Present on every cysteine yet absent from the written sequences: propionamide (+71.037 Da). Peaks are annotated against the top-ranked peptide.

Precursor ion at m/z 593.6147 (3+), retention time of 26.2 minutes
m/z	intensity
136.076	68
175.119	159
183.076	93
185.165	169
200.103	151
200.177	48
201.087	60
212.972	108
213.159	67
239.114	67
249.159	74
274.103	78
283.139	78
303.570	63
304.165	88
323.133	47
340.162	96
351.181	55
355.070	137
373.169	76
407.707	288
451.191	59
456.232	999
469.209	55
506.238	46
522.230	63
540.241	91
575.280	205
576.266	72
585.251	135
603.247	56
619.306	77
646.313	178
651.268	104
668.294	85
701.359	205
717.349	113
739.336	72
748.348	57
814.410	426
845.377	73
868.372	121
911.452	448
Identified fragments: 175.12 is y1, 304.17 is y2, 575.28 is y5, 646.31 is y6, 717.35 is y7, 814.41 is y8, 407.71 is y8++, 911.45 is y9, 456.23 is y9++, 200.10 is b2, 540.24 is b6, 668.29 is b7, 739.34 is b8, 868.37 is b9, 183.08 is b2-NH3, 522.23 is b6-H2O, 651.27 is b7-NH3, 201.09 is int AE, 283.14 is int PGQ, 340.16 is int GPGQ
Proposed sequence: AQEGPGQAEPPAAAAEER - confident
Chemical formula: C73H115N23O29
Share of listed intensity explained: 67%
Cleavages seen: 11 of 17
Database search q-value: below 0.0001
From protein: Na(+)/H(+) exchange regulatory cofactor NHE-RF1 (NHERF1, Q3SZK8)
Observed mass: 1777.822 Da
Further peaks fit a co-eluting peptide: THYSNIEANESEEVR (3+, m/z 593.27): 239.11 is b2, 603.25 is b5, 619.31 is y5, 748.35 is y6, 845.38 is b7

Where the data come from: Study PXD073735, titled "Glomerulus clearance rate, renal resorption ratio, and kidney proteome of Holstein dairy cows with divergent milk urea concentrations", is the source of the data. Sample: Bos taurus. Recorded for this sample: strain: German Holstein; material: kidney cortex and medulla; medium: total mixed ration, 15% crude protein. The protein sample was treated with trypsin for digestion. These spectra were measured on Q Exactive HF.